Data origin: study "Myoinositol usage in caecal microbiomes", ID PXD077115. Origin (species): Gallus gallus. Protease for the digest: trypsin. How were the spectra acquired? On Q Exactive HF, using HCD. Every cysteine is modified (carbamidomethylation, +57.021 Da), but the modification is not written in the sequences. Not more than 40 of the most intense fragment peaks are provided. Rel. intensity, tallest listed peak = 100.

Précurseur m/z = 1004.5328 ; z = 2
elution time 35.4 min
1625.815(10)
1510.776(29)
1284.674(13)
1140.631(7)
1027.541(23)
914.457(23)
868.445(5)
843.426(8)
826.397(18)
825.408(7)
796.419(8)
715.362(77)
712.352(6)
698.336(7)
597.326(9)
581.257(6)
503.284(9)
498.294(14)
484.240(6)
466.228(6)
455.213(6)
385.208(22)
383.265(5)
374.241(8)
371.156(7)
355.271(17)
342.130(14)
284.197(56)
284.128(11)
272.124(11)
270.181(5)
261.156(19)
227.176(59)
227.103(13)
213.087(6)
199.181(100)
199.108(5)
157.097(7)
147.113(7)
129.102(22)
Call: IIGVDPEGSILAQPDELNK
Reliability: confident, 99%
Molecular formula: C88H146N22O31
Theoretical neutral mass: 2007.0524 Da
Mass error: -0.7 ppm
Cleavages seen: 14 of 18
Protein match: Cystathionine beta-synthase (CBS, A0A8V0Y6C9)
Taxon: Gallus gallus
Observed mass: 2007.051 Da
Assigned peaks: y1-H2O 129.10 | y1 147.11 | int(GV) 157.10 | int(PE-CO) 199.11 | a2 199.18 | int(DP) 213.09 | int(PE) 227.10 | b2 227.18 | y2 261.16 | int(IGV) 270.18 | int(GVD) 272.12 | b3 284.20 | int(DPE) 342.13 | a4 355.27 | int(PEGS) 371.16 | y3 374.24 | b4 383.27 | int(IGVD) 385.21 | int(PDEL) 455.21 | int(PEGSI) 484.24 | b5 498.29 | y4 503.28 | int(PEGSIL) 597.33 | y6-NH3 698.34 | y6 715.36 | y7-H2O 825.41 | y7-NH3 826.40 | y7 843.43 | b9 868.45 | y8 914.46 | y9 1027.54 | y10 1140.63 | y12 1284.67 | y14 1510.78 | y15 1625.82